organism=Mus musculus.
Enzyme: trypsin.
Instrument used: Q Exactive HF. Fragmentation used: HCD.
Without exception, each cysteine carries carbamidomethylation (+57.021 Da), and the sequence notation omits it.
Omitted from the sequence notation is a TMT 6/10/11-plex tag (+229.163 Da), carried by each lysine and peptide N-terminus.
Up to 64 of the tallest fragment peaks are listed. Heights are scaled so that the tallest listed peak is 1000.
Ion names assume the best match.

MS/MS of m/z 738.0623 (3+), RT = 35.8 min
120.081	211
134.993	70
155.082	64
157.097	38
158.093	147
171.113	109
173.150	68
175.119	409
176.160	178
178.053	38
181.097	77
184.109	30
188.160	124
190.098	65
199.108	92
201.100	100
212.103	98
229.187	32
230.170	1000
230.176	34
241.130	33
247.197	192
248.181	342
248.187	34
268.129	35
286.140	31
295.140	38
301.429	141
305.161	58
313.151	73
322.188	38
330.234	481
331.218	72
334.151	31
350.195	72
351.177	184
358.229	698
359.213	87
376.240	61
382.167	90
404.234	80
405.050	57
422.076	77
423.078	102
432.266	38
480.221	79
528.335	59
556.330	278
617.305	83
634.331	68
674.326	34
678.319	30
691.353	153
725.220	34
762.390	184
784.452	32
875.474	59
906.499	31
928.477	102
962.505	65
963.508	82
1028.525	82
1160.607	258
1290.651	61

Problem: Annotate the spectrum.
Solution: {"y_1": 175.12, "y_2": 322.19, "y_5": 634.33, "y_6": 691.35, "y_7": 762.39, "y_8": 875.47, "y_9": 962.51, "y_11": 1160.61, "b_1": 358.23, "b_3": 556.33, "y_1-NH3": 158.09, "y_2-NH3": 305.16, "y_5-NH3": 617.31, "y_6-NH3": 674.33, "b_6-NH3": 906.50, "a_1": 330.23, "a_3": 528.34, "internal-GP": 155.08, "internal-PT-CO": 171.11, "internal-PT-H2O": 181.10, "internal-PN-CO": 184.11, "internal-PT": 199.11, "internal-PN": 212.10, "internal-PTS-H2O": 268.13, "internal-PTS": 286.14, "internal-TPN-H2O": 295.14, "internal-TPN": 313.15, "imm F": 120.08, "tag ion": 230.17}

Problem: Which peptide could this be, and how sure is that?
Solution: {"QPTPNREPTSLAGPSQFR": "99%"}

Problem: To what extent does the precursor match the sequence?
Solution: We calculate m/z 738.0606, so the error is +2.3 ppm.